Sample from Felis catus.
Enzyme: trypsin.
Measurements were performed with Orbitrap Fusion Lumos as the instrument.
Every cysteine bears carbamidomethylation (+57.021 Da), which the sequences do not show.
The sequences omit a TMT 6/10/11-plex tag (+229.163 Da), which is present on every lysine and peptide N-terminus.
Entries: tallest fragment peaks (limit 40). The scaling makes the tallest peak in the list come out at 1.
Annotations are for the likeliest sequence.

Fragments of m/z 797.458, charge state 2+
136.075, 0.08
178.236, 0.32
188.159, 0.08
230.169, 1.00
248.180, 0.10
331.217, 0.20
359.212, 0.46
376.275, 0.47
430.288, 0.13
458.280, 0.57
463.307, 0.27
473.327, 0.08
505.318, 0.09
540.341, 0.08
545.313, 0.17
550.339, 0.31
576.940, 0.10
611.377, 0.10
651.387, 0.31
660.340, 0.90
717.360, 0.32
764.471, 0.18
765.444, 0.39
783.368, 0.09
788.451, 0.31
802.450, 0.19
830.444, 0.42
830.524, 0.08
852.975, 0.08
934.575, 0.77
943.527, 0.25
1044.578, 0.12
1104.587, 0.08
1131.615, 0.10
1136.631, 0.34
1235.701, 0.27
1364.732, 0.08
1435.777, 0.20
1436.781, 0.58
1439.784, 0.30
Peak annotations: 376.275 [y1], 463.307 [y2], 550.339 [y3], 651.387 [y4], 764.471 [y5], 934.575 [y7], 1136.631 [y9], 1235.701 [y10], 359.212 [b1], 458.280 [b2], 545.313 [b3], 660.340 [b4], 717.360 [b5], 830.444 [b6], 943.527 [b7], 1044.578 [b8], 1131.615 [b9], 331.217 [a1], 430.288 [a2], 802.450 [a6], 788.451 [prec-H2O 2+], 230.169 [intact tag]
Peptide call: EVSDGLLTSSK
P(correct): 0.99
Runners-up: none close
Mods: only the fixed ones
Theoretical neutral mass: 1592.9027 Da
Bond coverage: 10 of 10
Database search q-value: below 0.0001
Source protein: Perilipin (PLIN2, A0ABI7YFT5)
Location: 365-375
Order taken from the database: none